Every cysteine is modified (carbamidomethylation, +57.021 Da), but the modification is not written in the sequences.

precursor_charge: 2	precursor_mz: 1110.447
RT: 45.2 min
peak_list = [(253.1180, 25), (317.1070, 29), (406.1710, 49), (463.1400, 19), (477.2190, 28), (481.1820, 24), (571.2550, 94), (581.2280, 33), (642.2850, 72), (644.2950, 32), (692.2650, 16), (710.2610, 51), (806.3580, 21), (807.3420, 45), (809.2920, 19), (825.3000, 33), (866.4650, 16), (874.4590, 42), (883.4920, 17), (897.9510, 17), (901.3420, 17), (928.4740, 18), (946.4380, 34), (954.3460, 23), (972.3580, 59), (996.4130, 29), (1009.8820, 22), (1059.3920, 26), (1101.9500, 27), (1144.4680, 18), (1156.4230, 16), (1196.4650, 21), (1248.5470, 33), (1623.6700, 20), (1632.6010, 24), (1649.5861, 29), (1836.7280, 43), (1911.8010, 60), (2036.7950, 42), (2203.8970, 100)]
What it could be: {"SNDYTEDFSNQNYAFGNSF": "99%"}
Modifications: none | Elemental formula: C97H126N24O37 | Bond coverage: 9 of 18 | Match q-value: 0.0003 | Source protein: TonB-dependent receptor (SAMN05444388_10613, A0A1M5PR17) | Species: Flavobacterium johnsoniae | Precursor neutral mass: 2218.879 Da | Peptide ends: one end was not made by the enzyme
Fragment assignments: {"y(5)": 571.2550, "y(6)": 642.2850, "b(8)": 972.3580, "b(6)": 710.2610, "y(4)-H2O": 406.1710, "b(16)-NH3": 1836.7280, "b(18)-H2O": 2036.7950, "y(11)": 1248.5470, "b(7)": 825.3000, "b(5)": 581.2280, "b(3)": 317.1070, "p-NH3++": 1101.9500, "b(9)": 1059.3920, "y(2)": 253.1180, "b(14)-NH3": 1632.6010, "b(8)-H2O": 954.3460, "b(4)-NH3": 463.1400, "y(10)-NH3": 1144.4680, "b(10)-NH3": 1156.4230, "b(6)-H2O": 692.2650}

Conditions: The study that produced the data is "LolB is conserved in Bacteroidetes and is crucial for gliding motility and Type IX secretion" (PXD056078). Taxonomy: Flavobacterium johnsoniae. Proteins were proteolysed with trypsin. What were the spectra measured on? timsTOF Pro.